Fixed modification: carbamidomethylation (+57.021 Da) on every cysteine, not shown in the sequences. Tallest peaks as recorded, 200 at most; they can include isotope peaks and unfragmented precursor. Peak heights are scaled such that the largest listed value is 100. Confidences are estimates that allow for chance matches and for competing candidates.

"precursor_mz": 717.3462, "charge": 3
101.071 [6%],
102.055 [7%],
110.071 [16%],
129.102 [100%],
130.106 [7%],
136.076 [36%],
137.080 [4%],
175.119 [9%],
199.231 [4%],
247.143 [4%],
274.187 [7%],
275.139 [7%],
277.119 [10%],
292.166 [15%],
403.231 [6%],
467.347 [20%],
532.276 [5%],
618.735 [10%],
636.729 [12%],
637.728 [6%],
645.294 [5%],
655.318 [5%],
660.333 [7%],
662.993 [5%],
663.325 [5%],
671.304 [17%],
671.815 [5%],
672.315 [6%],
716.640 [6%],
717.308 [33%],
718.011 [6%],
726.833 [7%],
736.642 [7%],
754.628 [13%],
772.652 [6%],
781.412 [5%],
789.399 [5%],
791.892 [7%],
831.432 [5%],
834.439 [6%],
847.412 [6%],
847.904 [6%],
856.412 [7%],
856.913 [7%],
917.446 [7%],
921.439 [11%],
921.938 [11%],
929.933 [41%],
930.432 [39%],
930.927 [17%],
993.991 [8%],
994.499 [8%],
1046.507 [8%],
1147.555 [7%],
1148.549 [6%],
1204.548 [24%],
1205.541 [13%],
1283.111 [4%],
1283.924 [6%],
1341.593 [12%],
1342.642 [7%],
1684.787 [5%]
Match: YKFELQHGTEEQQEEVR
Estimated confidence: 0.90
Modified residues: none; Share of listed intensity explained: 54%; Protein: Pre-mRNA-processing factor 6 (PRPF6, O94906); Position in protein: 882-898; Precursor neutral mass: 2149.017 Da; Residues whose order the peaks leave open: L5-Q6, G8-E10, E11-Q12
Labelled peaks:
101.071	imm. Q
102.055	imm. E
110.071	imm. H
136.076	imm. Y
137.080	imm. Y isotope
175.119	y1
274.187	y2
275.139	b2-NH3
277.119	int. FE
292.166	b2
403.231	y3
532.276	y4
660.333	y5
662.993	y16³⁺
663.325	y16³⁺ isotope
671.304	y11²⁺
726.833	y12-NH3²⁺
791.892	y13²⁺
856.412	y14²⁺
856.913	y14²⁺ isotope
917.446	y7
921.439	y15-NH3²⁺
921.938	y15-NH3²⁺ isotope
929.933	y15²⁺
930.432	y15²⁺ isotope
930.927	y15²⁺ 2nd isotope
993.991	y16²⁺
994.499	y16²⁺ isotope
1204.548	y10
1205.541	y10 isotope
1341.593	y11

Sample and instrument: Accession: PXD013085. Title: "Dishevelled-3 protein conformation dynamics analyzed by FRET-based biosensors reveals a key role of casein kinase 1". Sample: Homo sapiens. FLAG-DVL3 immunoprecipitation from HEK293, SDS-PAGE band excision, trypsin then chymotrypsin digestion; 1/10 analysed directly, rest TiO2 phosphopeptide-enriched; nanoLC C18 65 min gradient, Orbitrap Elite or Fusion Lumos, DDA HCD. Conditions of this sample: strain: HEK293; material: immunoprecipitated FLAG-DVL3 gel band from cells; genotype: FLAG-DVL3 overexpression; extract: TiO2 phosphopeptide enrichment; method: nanoLC-MS/MS DDA HCD, 65 min gradient. Enzymatic digestion was performed using trypsin. Ion dissociation was performed by HCD.